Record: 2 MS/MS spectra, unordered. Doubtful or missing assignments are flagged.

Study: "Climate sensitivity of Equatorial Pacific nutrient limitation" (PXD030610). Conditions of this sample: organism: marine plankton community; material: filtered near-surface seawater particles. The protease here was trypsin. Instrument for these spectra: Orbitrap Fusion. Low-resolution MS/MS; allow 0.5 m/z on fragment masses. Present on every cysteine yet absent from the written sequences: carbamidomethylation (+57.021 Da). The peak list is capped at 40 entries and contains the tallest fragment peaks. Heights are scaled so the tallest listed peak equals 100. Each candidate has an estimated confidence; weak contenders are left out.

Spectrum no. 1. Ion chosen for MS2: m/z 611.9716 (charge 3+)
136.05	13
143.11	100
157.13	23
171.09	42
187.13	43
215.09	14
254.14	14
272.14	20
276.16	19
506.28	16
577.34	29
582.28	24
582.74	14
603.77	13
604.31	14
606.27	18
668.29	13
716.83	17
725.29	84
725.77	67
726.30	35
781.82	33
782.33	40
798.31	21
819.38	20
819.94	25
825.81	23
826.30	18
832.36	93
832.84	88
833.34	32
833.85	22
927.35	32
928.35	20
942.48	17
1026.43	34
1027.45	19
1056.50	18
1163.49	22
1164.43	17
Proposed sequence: unidentified

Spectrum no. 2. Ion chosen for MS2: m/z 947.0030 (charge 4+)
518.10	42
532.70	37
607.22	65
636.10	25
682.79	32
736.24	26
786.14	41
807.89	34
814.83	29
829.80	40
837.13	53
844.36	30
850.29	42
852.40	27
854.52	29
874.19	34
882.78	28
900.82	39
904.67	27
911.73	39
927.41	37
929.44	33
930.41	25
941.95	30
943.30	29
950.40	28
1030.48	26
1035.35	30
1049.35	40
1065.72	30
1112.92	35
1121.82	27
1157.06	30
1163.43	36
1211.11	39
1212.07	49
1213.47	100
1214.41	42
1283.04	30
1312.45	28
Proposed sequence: VPPHQVDYVQLSPVQVISVATSLIPFLEHDDANR picked at isotope +1
P(correct): 90%
Fragment ions: 518.10 is b9^2; 607.22 is y10^2; 807.89 is y22^3; 814.83 is y14^2; 844.36 is b15^2; 943.30 is y17^2; 950.40 is b17^2 or y26^3; 1035.35 is b9; 1049.35 is y19^2; 1065.72 is b29^3; 1112.92 is y20^2; 1163.43 is b10; 1211.11 is y22^2; 1213.47 is y10; 1214.41 is y10 M+1